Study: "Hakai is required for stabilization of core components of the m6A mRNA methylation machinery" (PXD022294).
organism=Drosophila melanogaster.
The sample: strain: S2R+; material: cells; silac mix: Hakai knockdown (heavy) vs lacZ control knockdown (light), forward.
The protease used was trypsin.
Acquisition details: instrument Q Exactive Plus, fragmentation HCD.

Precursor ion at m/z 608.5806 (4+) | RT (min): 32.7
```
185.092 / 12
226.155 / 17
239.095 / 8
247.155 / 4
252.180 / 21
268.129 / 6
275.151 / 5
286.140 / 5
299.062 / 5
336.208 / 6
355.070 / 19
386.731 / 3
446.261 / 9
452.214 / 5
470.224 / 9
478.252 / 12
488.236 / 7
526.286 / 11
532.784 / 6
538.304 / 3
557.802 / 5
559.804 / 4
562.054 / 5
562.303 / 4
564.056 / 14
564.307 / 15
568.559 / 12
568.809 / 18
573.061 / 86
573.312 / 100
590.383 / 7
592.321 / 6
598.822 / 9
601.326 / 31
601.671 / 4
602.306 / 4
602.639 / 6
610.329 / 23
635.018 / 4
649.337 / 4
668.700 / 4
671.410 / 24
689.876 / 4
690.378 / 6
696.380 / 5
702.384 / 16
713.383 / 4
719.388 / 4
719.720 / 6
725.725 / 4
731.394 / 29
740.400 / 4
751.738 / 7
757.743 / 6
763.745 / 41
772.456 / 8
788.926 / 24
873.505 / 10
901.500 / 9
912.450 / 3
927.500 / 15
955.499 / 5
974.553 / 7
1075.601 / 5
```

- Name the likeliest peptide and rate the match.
  #1 AAPSTTTPKPTTTTTTTTPKPTTK: 99%

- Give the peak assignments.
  {"y4": 446.261, "y6": 671.410, "y6^2+": 336.208, "y7": 772.456, "y7^2+": 386.731, "y8": 873.505, "y9": 974.553, "y10": 1075.601, "y10^2+": 538.304, "y13^2+": 689.876, "y14^2+": 740.400, "y15^2+": 788.926, "y15^3+": 526.286, "y17^2+": 901.500, "y18^3+": 635.018, "y19^3+": 668.700, "y20^3+": 702.384, "y21^3+": 731.394, "y22^3+": 763.745, "y22^4+": 573.061, "internal PST-H2O": 268.129, "internal PST": 286.140, "internal PSTTT": 488.236, "y22^4+ isotope": 573.312, "y13^2+ isotope": 690.378}